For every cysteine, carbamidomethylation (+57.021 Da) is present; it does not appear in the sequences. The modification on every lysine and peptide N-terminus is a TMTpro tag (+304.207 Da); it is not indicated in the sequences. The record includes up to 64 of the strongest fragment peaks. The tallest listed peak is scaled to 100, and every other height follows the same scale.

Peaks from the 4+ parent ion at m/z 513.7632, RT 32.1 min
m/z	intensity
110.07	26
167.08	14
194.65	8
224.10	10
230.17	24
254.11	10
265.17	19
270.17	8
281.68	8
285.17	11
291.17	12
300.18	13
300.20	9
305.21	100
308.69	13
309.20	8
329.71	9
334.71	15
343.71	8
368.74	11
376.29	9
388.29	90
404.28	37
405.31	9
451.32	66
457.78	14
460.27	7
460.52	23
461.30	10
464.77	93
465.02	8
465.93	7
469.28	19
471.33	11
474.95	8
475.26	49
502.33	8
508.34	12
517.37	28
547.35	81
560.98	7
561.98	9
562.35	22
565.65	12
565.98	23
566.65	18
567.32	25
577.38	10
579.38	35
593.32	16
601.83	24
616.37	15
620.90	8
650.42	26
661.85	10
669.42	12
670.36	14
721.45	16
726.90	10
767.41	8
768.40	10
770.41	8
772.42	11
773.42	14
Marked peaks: 110.07 immonium H | 281.68 y2-H2O^2+ | 305.21 intact tag | 368.74 y3^2+ | 376.29 a1 | 404.28 b1 | 451.32 y1 | 517.37 b2 | 562.35 y2-H2O | 567.32 y7-H3PO4^2+
Candidates: {"VLHS[Phospho]GS[Phospho]RDREK": "confident"}
Molecular formula: C68[13C]14H142N22[15N]4O30P2; Precursor mass error: +1.2 ppm; Intensity explained: 26%; Bond coverage: 4 of 10; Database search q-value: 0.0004; Measured neutral mass: 2051.024 Da

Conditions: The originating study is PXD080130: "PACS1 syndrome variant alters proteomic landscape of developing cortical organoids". Sample: Homo sapiens. Conditions of this sample: material: cortical organoids. The peptides result from digestion with trypsin. The peptide ions were fragmented by HCD; the mass spectrometer was Orbitrap Fusion Lumos.